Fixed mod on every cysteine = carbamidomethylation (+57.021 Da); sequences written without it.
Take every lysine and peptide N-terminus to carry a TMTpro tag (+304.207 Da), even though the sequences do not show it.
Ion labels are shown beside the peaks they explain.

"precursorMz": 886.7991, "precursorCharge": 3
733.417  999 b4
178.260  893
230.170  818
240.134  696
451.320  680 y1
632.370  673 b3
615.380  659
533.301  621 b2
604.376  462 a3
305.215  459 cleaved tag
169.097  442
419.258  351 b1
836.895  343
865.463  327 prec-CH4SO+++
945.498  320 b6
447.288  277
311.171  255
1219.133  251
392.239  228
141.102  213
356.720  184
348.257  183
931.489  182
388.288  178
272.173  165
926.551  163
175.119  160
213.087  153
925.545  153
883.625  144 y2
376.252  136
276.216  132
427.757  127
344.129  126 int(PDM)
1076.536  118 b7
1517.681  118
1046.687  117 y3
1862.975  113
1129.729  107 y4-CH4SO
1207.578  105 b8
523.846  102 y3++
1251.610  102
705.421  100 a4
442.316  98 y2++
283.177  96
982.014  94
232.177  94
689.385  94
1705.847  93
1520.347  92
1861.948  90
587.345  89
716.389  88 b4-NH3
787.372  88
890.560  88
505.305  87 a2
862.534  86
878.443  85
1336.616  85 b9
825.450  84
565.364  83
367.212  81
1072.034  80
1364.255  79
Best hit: NNVTPDMMEEM[Oxidation]YKK (95%)
Chemical formula: C96[13C]21H191N21[15N]6O35S3; Mass error: +2.6 ppm; Share of listed intensity explained: 41%; Bond coverage: 11 of 13; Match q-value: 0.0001; Protein: Large ribosomal subunit protein uL18 (Rpl5, P47962); Protein positions: 229-242; Organism: Mus musculus; Order not shown by the fragments: P5-D6, E10-M11

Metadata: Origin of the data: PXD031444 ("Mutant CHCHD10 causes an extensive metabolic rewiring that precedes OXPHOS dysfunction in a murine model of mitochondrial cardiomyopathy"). The analysed material came from Mus musculus. The sample: material: heart. The sample was digested using trypsin. Instrument: Orbitrap Fusion Lumos; fragmentation: HCD.